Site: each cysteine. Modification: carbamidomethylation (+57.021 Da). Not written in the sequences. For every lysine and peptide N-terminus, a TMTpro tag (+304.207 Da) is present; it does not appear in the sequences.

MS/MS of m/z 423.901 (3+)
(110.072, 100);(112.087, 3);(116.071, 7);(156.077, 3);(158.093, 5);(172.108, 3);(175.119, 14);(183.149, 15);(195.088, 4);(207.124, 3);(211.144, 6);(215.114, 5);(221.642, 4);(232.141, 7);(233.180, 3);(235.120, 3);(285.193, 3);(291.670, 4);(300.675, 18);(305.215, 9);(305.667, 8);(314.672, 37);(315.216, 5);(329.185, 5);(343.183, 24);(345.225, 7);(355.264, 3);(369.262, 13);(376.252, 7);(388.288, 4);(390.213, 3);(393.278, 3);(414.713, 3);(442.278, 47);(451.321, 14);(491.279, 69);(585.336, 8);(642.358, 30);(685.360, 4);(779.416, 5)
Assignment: ADHGE[Methyl]PIGR, probability 90%
PTMs: methylation on E5
Elemental formula: C48[13C]7H89N15[15N]2O17
Intensity explained: 82%
Bond coverage: 8 of 8
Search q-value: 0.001
Ions assigned: 175.12 -> y1, 232.14 -> y2, 345.23 -> y3, 442.28 -> y4, 221.64 -> y4++, 585.34 -> y5, 642.36 -> y6, 779.42 -> y7, 390.21 -> y7++, 376.25 -> b1, 491.28 -> b2, 314.67 -> b3++, 685.36 -> b4, 343.18 -> b4++, 414.71 -> b5++, 158.09 -> y1-NH3, 215.11 -> y2-NH3, 305.67 -> b3-H2O++, 183.15 -> int(PI-CO), 195.09 -> int(HG), 211.14 -> int(PI), 110.07 -> H immonium, 112.09 -> R-NH3 immonium, 305.22 -> intact tag

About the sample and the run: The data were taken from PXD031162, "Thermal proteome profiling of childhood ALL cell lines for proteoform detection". Origin (species): Homo sapiens. enzyme=trypsin. Peptides were fragmented with HCD and the spectra were recorded on Q Exactive HF.